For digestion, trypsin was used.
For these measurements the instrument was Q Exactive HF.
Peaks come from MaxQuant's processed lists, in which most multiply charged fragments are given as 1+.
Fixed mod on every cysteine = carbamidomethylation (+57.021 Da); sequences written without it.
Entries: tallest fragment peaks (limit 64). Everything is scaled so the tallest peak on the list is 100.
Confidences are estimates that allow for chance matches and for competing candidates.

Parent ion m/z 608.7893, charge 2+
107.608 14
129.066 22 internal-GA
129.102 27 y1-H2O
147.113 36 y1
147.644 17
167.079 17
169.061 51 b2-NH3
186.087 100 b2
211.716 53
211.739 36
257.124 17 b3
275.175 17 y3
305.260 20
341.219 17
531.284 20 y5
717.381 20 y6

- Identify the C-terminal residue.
  Lysine, symbol K.

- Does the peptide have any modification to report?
  Modifications to report: none.

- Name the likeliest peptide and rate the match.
  GQAENWQQGAK
Reliability: 99%

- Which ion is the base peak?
  The peak at m/z 186.087 is b2: the first 2 residues (GQ), charge 1+.

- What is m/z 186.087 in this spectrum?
  m/z: 186.087 | Ion: b2 | Description: the first 2 residues (GQ), charge 1+

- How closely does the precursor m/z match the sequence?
  With a calculated m/z of 608.7889, the error comes to +0.7 ppm.

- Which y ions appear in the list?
  y1, y3, y5 and y6.